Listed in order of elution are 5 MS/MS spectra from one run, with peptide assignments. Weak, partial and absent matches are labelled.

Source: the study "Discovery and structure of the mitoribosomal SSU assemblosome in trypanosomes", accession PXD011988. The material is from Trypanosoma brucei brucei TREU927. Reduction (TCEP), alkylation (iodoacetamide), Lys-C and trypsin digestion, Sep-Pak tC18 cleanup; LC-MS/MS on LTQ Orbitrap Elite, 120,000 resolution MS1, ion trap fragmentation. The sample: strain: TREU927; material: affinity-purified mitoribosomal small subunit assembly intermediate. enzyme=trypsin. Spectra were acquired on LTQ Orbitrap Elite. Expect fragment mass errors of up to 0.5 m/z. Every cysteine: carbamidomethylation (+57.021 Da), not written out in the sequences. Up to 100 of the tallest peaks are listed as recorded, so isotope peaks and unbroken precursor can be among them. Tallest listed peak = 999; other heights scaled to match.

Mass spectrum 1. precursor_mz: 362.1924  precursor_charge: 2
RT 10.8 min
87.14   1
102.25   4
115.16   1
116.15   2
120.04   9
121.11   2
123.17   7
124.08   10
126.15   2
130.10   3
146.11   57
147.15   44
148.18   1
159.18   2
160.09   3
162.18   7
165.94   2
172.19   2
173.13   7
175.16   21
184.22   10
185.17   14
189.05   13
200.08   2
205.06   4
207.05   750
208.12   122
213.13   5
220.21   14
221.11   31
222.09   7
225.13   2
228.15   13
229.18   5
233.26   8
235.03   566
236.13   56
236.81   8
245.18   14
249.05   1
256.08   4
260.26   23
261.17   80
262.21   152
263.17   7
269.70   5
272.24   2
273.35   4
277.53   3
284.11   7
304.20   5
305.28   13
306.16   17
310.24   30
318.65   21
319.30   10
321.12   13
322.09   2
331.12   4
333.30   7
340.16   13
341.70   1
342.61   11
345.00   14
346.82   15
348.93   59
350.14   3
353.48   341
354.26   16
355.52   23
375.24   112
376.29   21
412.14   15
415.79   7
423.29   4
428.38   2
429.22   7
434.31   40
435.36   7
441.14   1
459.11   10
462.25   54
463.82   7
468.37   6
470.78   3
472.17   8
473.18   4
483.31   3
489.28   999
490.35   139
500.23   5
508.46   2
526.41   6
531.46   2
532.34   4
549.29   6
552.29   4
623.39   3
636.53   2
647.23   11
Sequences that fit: no confident match

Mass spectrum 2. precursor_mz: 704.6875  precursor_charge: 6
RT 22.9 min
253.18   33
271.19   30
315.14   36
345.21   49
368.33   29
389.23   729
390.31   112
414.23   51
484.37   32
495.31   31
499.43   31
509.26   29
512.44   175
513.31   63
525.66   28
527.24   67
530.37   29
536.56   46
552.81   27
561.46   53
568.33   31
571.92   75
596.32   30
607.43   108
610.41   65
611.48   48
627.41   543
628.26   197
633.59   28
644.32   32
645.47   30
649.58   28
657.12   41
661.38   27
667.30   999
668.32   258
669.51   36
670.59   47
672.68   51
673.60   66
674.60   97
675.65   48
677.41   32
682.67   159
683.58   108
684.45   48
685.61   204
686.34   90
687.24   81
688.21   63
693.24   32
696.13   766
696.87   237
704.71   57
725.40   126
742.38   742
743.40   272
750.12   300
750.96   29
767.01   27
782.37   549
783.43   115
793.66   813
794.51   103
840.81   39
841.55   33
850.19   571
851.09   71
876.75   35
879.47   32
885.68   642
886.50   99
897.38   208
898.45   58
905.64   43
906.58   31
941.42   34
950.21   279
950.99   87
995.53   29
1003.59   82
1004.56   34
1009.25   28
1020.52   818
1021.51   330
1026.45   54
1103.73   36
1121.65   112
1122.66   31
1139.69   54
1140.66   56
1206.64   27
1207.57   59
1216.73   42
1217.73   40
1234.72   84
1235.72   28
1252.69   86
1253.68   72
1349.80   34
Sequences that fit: none found

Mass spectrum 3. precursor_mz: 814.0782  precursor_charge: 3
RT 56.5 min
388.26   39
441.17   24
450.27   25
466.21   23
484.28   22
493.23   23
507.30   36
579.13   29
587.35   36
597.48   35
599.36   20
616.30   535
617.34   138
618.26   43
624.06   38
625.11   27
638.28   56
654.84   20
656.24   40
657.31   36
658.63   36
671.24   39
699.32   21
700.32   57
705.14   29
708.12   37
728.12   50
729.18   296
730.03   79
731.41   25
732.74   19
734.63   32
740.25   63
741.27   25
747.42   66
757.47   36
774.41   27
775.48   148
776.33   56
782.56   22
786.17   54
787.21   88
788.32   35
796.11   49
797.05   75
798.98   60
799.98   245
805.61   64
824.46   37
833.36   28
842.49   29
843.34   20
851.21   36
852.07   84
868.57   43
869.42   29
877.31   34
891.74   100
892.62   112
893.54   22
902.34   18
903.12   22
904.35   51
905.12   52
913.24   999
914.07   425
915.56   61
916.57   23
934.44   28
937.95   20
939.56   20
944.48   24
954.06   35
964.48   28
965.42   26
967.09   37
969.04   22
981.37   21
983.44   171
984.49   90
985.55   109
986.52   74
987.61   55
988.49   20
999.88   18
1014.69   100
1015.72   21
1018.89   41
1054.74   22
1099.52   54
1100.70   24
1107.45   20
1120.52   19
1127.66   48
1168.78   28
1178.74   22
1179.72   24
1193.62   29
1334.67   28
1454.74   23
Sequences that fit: no peptide assigned

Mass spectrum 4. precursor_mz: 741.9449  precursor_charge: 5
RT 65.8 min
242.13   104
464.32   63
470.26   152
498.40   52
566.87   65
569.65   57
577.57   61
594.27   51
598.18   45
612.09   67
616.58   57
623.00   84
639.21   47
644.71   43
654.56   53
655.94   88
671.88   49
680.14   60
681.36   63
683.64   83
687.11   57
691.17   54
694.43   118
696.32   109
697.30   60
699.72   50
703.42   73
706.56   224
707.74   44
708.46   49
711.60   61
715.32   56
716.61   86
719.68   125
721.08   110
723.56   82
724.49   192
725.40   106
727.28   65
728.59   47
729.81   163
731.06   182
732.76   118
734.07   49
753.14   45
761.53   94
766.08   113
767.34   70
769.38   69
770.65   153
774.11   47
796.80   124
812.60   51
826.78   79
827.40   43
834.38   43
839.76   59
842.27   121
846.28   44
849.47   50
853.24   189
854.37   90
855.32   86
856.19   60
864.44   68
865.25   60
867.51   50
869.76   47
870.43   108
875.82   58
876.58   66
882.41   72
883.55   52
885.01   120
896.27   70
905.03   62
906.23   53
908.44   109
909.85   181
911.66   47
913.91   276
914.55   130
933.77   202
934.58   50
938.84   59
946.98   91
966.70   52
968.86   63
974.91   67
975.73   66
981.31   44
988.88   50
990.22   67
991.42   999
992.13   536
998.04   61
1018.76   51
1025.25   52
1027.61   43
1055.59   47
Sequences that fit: no reliable match

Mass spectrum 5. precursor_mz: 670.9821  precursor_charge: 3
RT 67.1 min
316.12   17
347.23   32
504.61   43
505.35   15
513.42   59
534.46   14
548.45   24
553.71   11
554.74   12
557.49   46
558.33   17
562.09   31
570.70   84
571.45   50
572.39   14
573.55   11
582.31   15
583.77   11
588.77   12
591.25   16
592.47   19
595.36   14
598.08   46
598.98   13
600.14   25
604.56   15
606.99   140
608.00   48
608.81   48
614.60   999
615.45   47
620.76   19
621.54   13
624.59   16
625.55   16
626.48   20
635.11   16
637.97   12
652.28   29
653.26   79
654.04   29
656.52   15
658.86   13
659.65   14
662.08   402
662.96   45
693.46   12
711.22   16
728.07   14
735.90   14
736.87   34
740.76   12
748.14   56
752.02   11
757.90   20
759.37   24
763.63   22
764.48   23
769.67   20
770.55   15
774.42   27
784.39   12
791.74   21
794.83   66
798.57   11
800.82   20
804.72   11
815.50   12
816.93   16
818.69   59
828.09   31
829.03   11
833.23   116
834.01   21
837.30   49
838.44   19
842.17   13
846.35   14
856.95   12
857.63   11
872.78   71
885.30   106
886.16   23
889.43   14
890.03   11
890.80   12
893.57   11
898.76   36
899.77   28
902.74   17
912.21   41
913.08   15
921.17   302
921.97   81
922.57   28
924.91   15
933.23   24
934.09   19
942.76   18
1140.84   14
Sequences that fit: no peptide assigned